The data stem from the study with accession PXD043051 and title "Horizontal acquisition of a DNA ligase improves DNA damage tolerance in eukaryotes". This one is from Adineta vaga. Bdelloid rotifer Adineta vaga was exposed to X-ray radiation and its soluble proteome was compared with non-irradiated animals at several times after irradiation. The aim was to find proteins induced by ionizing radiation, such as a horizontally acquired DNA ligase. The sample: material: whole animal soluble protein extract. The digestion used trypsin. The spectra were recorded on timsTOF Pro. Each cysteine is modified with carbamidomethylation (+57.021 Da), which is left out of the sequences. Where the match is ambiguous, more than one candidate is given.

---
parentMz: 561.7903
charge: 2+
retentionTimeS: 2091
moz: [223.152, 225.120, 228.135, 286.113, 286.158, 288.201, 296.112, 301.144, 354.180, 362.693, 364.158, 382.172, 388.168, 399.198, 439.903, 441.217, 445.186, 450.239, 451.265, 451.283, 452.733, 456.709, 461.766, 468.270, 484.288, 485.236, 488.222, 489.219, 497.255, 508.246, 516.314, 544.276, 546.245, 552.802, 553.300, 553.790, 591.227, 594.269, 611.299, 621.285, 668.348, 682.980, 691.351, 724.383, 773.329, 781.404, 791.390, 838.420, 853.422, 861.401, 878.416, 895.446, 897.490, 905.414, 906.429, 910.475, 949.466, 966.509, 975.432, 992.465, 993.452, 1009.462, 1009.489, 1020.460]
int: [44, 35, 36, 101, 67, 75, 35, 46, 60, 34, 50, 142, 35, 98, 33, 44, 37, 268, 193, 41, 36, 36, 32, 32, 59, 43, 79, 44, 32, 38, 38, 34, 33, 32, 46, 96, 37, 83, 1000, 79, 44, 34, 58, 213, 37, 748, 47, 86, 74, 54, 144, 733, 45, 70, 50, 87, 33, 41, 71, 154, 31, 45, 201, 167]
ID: LNNGICYLR [tentative]; alternatively INNGICYLR [tentative]
Neutral mass: 1121.566 Da
Ions assigned, assuming the first: 228.135 b2, 286.113 NNG internal, 288.201 y2, 354.180 y5-NH3^2, 362.693 y5^2, 382.172 b4-NH3, 399.198 b4, 445.186 NGIC internal, 451.265 y3, 594.269 y4-NH3, 611.299 y4, 724.383 y5, 781.404 y6, 878.416 y7-NH3, 895.446 y7, 992.465 y8-NH3, 1009.489 y8